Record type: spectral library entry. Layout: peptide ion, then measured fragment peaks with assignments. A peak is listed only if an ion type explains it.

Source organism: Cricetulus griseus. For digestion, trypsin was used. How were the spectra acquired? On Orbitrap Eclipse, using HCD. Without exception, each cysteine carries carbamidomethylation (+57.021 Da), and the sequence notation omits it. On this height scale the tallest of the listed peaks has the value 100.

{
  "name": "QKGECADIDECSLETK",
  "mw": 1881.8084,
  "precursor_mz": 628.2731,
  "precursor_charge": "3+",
  "peaks": [
  {"x": 183.11, "h": 3, "annotation": "internal SL-H2O"},
  {"x": 187.07, "h": 7, "annotation": "internal GE"},
  {"x": 201.12, "h": 19, "annotation": "internal SL"},
  {"x": 217.08, "h": 6, "annotation": "internal DE-CO"},
  {"x": 229.12, "h": 16, "annotation": "internal DI"},
  {"x": 230.15, "h": 3, "annotation": "y2-H2O"},
  {"x": 232.07, "h": 4, "annotation": "internal CA"},
  {"x": 239.15, "h": 8, "annotation": "b2-H2O"},
  {"x": 240.13, "h": 11, "annotation": "b2-NH3"},
  {"x": 245.08, "h": 12, "annotation": "internal DE"},
  {"x": 248.16, "h": 30, "annotation": "y2"},
  {"x": 290.08, "h": 3, "annotation": "internal EC"},
  {"x": 344.14, "h": 3, "annotation": "internal DID"},
  {"x": 347.10, "h": 13, "annotation": "internal GEC"},
  {"x": 359.19, "h": 16, "annotation": "y3-H2O"},
  {"x": 369.18, "h": 6, "annotation": "y6++"},
  {"x": 377.20, "h": 16, "annotation": "y3"},
  {"x": 386.16, "h": 28, "annotation": "b7-H2O++"},
  {"x": 395.16, "h": 21, "annotation": "b7++"},
  {"x": 405.11, "h": 4, "annotation": "internal DEC"},
  {"x": 425.21, "h": 3, "annotation": "b4-H2O"},
  {"x": 426.19, "h": 9, "annotation": "b4-NH3"},
  {"x": 443.22, "h": 5, "annotation": "b4"},
  {"x": 490.20, "h": 5, "annotation": "internal ECSL"},
  {"x": 490.29, "h": 12, "annotation": "y4"},
  {"x": 491.21, "h": 4, "annotation": "y8++"},
  {"x": 500.21, "h": 9, "annotation": "b9-H2O++"},
  {"x": 509.22, "h": 5, "annotation": "b9++"},
  {"x": 577.32, "h": 36, "annotation": "y5"},
  {"x": 586.23, "h": 13, "annotation": "b5-NH3"},
  {"x": 656.28, "h": 6, "annotation": "b6-H2O"},
  {"x": 657.26, "h": 12, "annotation": "b6-NH3"},
  {"x": 674.29, "h": 7, "annotation": "b6"},
  {"x": 720.32, "h": 3, "annotation": "y6-NH3"},
  {"x": 737.35, "h": 54, "annotation": "y6"},
  {"x": 771.31, "h": 26, "annotation": "b7-H2O"},
  {"x": 772.29, "h": 50, "annotation": "b7-NH3"},
  {"x": 789.32, "h": 57, "annotation": "b7"},
  {"x": 848.38, "h": 14, "annotation": "y7-H2O"},
  {"x": 866.39, "h": 46, "annotation": "y7"},
  {"x": 884.39, "h": 5, "annotation": "b8-H2O"},
  {"x": 885.38, "h": 9, "annotation": "b8-NH3"},
  {"x": 902.39, "h": 6, "annotation": "b8"},
  {"x": 963.41, "h": 15, "annotation": "y8-H2O"},
  {"x": 981.42, "h": 100, "annotation": "y8"},
  {"x": 999.41, "h": 4, "annotation": "b9-H2O"},
  {"x": 1000.40, "h": 7, "annotation": "b9-NH3"},
  {"x": 1017.42, "h": 6, "annotation": "b9"},
  {"x": 1076.50, "h": 4, "annotation": "y9-H2O"},
  {"x": 1094.50, "h": 17, "annotation": "y9"},
  {"x": 1209.53, "h": 11, "annotation": "y10"}
]
}
Confidence: 0.99

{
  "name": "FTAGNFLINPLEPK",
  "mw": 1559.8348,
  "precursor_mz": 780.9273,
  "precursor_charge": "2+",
  "peaks": [
  {"x": 221.13, "h": 50, "annotation": "a2"},
  {"x": 226.15, "h": 14, "annotation": "y2-H2O"},
  {"x": 231.11, "h": 56, "annotation": "b2-H2O"},
  {"x": 244.16, "h": 100, "annotation": "y2"},
  {"x": 249.12, "h": 19, "annotation": "b2"},
  {"x": 302.15, "h": 27, "annotation": "b3-H2O"},
  {"x": 340.19, "h": 19, "annotation": "internal PLE"},
  {"x": 355.20, "h": 22, "annotation": "y3-H2O"},
  {"x": 454.23, "h": 13, "annotation": "internal NPLE"},
  {"x": 474.20, "h": 35, "annotation": "b5-NH3"},
  {"x": 583.34, "h": 62, "annotation": "y5"},
  {"x": 621.26, "h": 11, "annotation": "b6-NH3"},
  {"x": 697.39, "h": 65, "annotation": "y6"},
  {"x": 810.47, "h": 79, "annotation": "y7"},
  {"x": 923.56, "h": 77, "annotation": "y8"},
  {"x": 1070.62, "h": 59, "annotation": "y9"},
  {"x": 1241.68, "h": 45, "annotation": "y11"},
  {"x": 1312.73, "h": 42, "annotation": "y12"},
  {"x": 1317.67, "h": 11, "annotation": "b12"}
]
}
Confidence: 0.90

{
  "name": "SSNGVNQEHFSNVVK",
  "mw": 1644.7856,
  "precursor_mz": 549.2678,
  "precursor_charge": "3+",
  "peaks": [
  {"x": 175.07, "h": 68, "annotation": "b2"},
  {"x": 246.18, "h": 39, "annotation": "y2"},
  {"x": 271.14, "h": 33, "annotation": "internal NGV"},
  {"x": 346.13, "h": 17, "annotation": "b4"},
  {"x": 535.77, "h": 17, "annotation": "y9-NH3++"},
  {"x": 543.26, "h": 17, "annotation": "p-H2O+++"},
  {"x": 546.32, "h": 22, "annotation": "y5"},
  {"x": 592.79, "h": 36, "annotation": "y10-NH3++"},
  {"x": 601.30, "h": 100, "annotation": "y10++"},
  {"x": 650.83, "h": 27, "annotation": "y11++"},
  {"x": 679.34, "h": 96, "annotation": "y12++"},
  {"x": 693.39, "h": 38, "annotation": "y6"},
  {"x": 727.85, "h": 44, "annotation": "y13-NH3++"},
  {"x": 736.37, "h": 52, "annotation": "y13++"},
  {"x": 771.38, "h": 22, "annotation": "y14-NH3++"},
  {"x": 830.45, "h": 57, "annotation": "y7"},
  {"x": 959.49, "h": 29, "annotation": "y8"},
  {"x": 1201.60, "h": 38, "annotation": "y10"}
]
}
Confidence: 0.99

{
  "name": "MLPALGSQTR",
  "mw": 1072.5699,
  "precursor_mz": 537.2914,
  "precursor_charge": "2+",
  "peaks": [
  {"x": 141.10, "h": 36, "annotation": "internal PA-CO"},
  {"x": 143.12, "h": 10, "annotation": "internal LG-CO"},
  {"x": 169.10, "h": 54, "annotation": "internal PA"},
  {"x": 171.11, "h": 5, "annotation": "internal LG"},
  {"x": 175.12, "h": 18, "annotation": "y1"},
  {"x": 217.14, "h": 62, "annotation": "a2"},
  {"x": 242.15, "h": 9, "annotation": "internal ALG"},
  {"x": 245.13, "h": 13, "annotation": "b2"},
  {"x": 282.18, "h": 11, "annotation": "internal LPA"},
  {"x": 406.22, "h": 5, "annotation": "y8-H2O++"},
  {"x": 415.23, "h": 100, "annotation": "y8++"},
  {"x": 471.77, "h": 4, "annotation": "y9++"},
  {"x": 491.25, "h": 8, "annotation": "y4"},
  {"x": 528.78, "h": 5, "annotation": "p-NH3++"},
  {"x": 548.28, "h": 52, "annotation": "y5"},
  {"x": 661.36, "h": 60, "annotation": "y6"},
  {"x": 732.40, "h": 39, "annotation": "y7"},
  {"x": 829.45, "h": 72, "annotation": "y8"}
]
}
Confidence: 0.99